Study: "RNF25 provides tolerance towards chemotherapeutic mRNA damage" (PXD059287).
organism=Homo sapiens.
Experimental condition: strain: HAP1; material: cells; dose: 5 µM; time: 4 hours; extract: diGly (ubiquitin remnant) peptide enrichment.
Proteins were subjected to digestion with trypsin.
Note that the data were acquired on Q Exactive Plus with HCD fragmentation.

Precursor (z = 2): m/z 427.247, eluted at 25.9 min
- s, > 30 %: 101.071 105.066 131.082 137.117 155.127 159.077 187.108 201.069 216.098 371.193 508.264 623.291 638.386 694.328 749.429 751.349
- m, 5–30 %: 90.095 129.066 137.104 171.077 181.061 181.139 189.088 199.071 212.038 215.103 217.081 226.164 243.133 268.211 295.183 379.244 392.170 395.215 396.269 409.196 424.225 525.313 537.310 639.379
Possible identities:
1. TNELLQK(+8)	0.70
2. TNELQLK(+8)	0.15
The order of two neighbouring residues is in doubt.
Measured neutral mass: 852.479 Da
Interpreted peaks under the best match: y1 155.127, y3 396.269, y5 638.386, b2 216.098, y1-H2O 137.117, y3-NH3 379.244, b2-NH3 199.071, imm(Q) 101.071